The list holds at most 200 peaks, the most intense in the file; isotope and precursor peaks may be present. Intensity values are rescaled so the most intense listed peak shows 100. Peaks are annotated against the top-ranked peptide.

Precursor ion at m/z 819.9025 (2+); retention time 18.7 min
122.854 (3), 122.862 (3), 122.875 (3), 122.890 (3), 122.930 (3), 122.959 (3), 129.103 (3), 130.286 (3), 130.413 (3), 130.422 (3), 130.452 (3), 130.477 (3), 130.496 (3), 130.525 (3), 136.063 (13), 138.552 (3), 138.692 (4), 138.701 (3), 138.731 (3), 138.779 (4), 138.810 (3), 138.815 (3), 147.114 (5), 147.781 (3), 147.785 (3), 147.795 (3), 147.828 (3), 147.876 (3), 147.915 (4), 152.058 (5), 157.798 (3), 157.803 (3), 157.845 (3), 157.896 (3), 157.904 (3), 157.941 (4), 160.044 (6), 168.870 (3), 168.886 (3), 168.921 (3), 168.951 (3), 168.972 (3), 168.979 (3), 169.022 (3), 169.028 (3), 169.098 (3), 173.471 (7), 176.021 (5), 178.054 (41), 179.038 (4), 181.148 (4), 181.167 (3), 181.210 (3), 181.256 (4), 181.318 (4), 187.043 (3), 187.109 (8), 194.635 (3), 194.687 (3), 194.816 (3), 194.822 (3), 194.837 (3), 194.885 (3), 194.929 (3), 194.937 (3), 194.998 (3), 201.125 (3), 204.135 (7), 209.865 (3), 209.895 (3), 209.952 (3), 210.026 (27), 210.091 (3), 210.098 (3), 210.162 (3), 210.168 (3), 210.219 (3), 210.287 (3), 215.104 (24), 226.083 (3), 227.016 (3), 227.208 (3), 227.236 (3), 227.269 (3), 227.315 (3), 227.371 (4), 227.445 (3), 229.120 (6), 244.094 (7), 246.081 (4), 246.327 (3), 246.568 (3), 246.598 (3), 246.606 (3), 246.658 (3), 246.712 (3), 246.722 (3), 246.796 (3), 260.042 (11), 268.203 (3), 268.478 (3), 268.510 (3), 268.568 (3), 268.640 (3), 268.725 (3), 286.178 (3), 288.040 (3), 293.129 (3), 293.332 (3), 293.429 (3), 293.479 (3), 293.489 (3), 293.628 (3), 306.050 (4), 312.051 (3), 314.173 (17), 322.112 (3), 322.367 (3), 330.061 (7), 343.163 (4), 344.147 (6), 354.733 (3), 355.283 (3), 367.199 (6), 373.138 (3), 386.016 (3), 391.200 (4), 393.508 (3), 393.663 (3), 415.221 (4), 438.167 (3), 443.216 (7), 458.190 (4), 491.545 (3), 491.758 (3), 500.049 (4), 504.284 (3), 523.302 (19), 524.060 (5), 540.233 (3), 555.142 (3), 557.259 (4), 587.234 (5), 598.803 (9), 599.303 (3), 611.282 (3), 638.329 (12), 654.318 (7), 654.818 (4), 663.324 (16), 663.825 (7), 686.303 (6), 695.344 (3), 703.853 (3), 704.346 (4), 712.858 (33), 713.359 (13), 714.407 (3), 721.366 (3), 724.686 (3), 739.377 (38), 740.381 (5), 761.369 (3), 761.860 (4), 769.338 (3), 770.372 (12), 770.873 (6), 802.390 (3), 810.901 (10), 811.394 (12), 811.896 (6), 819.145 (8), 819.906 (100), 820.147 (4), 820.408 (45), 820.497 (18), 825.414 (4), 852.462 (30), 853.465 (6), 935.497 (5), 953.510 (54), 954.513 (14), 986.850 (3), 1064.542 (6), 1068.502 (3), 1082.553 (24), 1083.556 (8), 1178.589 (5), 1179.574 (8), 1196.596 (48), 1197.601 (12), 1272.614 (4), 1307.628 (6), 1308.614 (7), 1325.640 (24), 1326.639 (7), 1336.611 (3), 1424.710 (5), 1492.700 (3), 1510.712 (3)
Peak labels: y(1)+ at 147.114, y(2)+ at 204.135, y(3)+ at 367.199, y(4)+ at 523.302, y(5)+ at 638.329, y(6)+ at 739.377, y(7)+ at 852.462, y(8)+ at 953.510, y(9)+ at 1082.553, y(10)+ at 1196.596, y(10)++ at 598.803, y(11)+ at 1325.640, y(11)++ at 663.324, y(12)+ at 1424.710, y(12)++ at 712.858, y(13)++ at 770.372, b(2)+ at 215.104, b(3)+ at 314.173, b(4)+ at 443.216, b(5)+ at 557.259, b(6)+ at 686.303, b(11)+ at 1272.614, b(13)+ at 1492.700, y(1)-H2O+ at 129.103, y(6)-H2O+ at 721.366, y(8)-H2O+ at 935.497, y(9)-H2O+ at 1064.542, y(10)-H2O+ at 1178.589, y(10)-NH3+ at 1179.574, y(11)-H2O+ at 1307.628, y(11)-NH3+ at 1308.614, y(11)-H2O++ at 654.318, y(12)-H2O++ at 703.853, y(12)-NH3++ at 704.346, y(13)-H2O++ at 761.369, y(13)-NH3++ at 761.860, b(5)-NH3+ at 540.233, b(7)-H2O+ at 769.338, a(2)+ at 187.109, a(3)+ at 286.178, a(4)+ at 415.221, parent-H2O++ at 810.901, parent-NH3++ at 811.394, parent++ at 819.906, VE-CO internal at 201.125, EN-H2O internal at 226.083, VE internal at 229.120, EN internal at 244.094, VEN internal at 343.163, DVE internal at 344.147, ENE internal at 373.138, DVEN internal at 458.190, y(10)++ iso1 at 599.303, y(11)-H2O++ iso1 at 654.818, y(11)++ iso1 at 663.825, y(12)++ iso1 at 713.359, y(6)+ iso1 at 740.381, y(13)++ iso1 at 770.873, parent-NH3++ iso1 at 811.896, parent++ iso1 at 820.408, y(7)+ iso1 at 853.465, y(8)+ iso1 at 954.513, y(9)+ iso1 at 1083.556, y(10)+ iso1 at 1197.601, y(11)+ iso1 at 1326.639
Assignment: VDVENETLTDRYGK
Estimated probability: 0.99
Modifications: none | Elemental formula: C69H111N19O27 | Calculated monoisotopic mass: 1637.7897 Da | Mass error: +0.5 ppm | Explained intensity: 60% | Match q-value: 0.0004 | Source protein: DNA-directed RNA polymerase subunit alpha (rpoA, Q1Q168) | Protein positions: 14-27 | Species: Kuenenia stuttgartiensis

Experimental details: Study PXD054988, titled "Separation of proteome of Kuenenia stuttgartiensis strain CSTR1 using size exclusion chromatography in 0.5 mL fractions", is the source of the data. Source species: Candidatus Kuenenia stuttgartensis. The sample: run type: fraction series; strain: CSTR1; material: cell extract; extract: size exclusion fraction F4 (0.5 mL); fraction: F4. The digestion used trypsin. Spectra from Orbitrap Fusion, fragmentation method HCD.